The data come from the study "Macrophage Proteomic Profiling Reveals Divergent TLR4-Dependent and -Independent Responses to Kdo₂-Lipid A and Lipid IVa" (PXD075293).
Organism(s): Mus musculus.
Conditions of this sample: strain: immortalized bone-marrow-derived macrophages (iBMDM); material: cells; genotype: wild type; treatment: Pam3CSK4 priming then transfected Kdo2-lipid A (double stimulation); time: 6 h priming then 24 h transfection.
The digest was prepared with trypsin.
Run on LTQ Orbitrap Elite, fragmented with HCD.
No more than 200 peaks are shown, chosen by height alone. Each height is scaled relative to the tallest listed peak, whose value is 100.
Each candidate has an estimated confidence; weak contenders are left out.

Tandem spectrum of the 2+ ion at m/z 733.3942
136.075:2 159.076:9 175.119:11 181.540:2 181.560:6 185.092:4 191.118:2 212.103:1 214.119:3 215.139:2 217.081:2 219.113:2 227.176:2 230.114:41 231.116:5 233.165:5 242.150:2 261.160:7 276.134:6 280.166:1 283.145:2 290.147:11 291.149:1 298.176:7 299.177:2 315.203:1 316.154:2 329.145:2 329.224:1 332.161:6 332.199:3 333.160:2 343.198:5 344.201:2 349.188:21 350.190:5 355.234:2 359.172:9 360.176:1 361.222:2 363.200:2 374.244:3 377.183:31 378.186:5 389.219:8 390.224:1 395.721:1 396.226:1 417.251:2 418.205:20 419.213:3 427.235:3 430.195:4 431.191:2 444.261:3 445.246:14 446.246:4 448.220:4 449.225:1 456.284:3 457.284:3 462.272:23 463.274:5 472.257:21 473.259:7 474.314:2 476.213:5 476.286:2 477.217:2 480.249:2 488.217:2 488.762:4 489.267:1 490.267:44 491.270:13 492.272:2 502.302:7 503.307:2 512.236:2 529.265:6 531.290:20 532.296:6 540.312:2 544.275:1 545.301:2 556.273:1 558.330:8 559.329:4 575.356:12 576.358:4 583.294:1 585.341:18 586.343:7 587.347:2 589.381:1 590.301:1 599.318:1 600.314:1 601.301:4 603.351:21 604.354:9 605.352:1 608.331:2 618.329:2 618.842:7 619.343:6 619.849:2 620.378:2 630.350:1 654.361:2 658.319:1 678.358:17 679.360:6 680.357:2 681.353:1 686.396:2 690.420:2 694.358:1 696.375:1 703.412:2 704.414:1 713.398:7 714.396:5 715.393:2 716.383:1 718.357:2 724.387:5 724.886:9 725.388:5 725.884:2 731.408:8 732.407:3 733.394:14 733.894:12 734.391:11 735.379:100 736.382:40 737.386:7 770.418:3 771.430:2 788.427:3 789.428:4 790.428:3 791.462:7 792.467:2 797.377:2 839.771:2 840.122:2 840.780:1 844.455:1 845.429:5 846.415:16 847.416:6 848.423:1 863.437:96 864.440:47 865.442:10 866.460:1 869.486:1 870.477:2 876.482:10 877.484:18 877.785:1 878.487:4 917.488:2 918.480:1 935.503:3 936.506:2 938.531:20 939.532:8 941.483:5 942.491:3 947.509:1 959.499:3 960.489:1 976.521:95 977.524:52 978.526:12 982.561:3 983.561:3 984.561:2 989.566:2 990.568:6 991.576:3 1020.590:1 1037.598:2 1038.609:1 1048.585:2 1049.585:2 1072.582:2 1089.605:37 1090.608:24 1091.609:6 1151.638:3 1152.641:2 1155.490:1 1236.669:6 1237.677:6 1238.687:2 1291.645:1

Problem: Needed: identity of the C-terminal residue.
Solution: Arginine, R.

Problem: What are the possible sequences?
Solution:
  TGAFLLQGFIQDR	0.99

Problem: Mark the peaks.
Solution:
  159.08 b2+
  175.12 y1+
  191.12 int AF-CO
  212.10 b3-H2O+
  219.11 int AF
  227.18 int LL
  230.11 b3+
  231.12 b3+ 13C
  233.17 int FL-CO
  242.15 int LQ
  261.16 int FL
  276.13 int GAF
  290.15 y2+
  291.15 y2+ 13C
  332.20 int AFL
  349.19 a4+
  350.19 a4+ 13C
  355.23 int LLQ
  359.17 b4-H2O+
  360.18 b4-H2O+ 13C
  374.24 int FLL
  377.18 b4+
  378.19 b4+ 13C
  389.22 int FIQ
  390.22 int FIQ 13C
  418.21 y3+
  419.21 y3+ 13C
  462.27 a5+
  463.27 a5+ 13C
  472.26 b5-H2O+
  473.26 b5-H2O+ 13C
  480.25 y8-NH3++
  488.76 y8++
  489.27 y8++ 13C
  490.27 b5+
  491.27 b5+ 13C
  492.27 b5+ 13C2
  502.30 int FLLQ
  503.31 int FLLQ 13C
  531.29 y4+
  532.30 y4+ 13C
  575.36 a6+
  576.36 a6+ 13C
  585.34 b6-H2O+
  586.34 b6-H2O+ 13C
  587.35 b6-H2O+ 13C2
  603.35 b6+
  604.35 b6+ 13C
  605.35 b6+ 13C2
  618.84 y10++
  619.34 y10++ 13C
  619.85 y10++ 13C2
  654.36 y11++
  678.36 y5+
  679.36 y5+ 13C
  680.36 y5+ 13C2
  703.41 a7+
  704.41 a7+ 13C
  713.40 b7-H2O+
  714.40 b7-H2O+ 13C
  715.39 b7-H2O+ 13C2
  718.36 y6-NH3+
  724.39 parent-H2O++
  724.89 parent-NH3++
  725.39 parent-NH3++ 13C
  725.88 parent-NH3++ 13C2
  731.41 b7+
  732.41 b7+ 13C
  733.39 parent++
  733.89 parent++ 13C
  734.39 parent++ 13C2
  735.38 y6+
  736.38 y6+ 13C
  737.39 y6+ 13C2
  770.42 b8-H2O+
  788.43 b8+
  845.43 y7-H2O+
  846.42 y7-NH3+
  847.42 y7-NH3+ 13C
  848.42 y7-NH3+ 13C2
  863.44 y7+
  864.44 y7+ 13C
  865.44 y7+ 13C2
  917.49 b9-H2O+
  918.48 b9-NH3+
  935.50 b9+
  936.51 b9+ 13C
  959.50 y8-NH3+
  976.52 y8+
  977.52 y8+ 13C
  978.53 y8+ 13C2
  1020.59 a10+
  1048.59 b10+
  1049.59 b10+ 13C
  1072.58 y9-NH3+
  1089.61 y9+
  1090.61 y9+ 13C
  1091.61 y9+ 13C2
  1236.67 y10+
  1237.68 y10+ 13C
  1238.69 y10+ 13C2

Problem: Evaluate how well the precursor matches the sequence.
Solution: The m/z should be 733.3935 in theory, so the error is +0.9 ppm.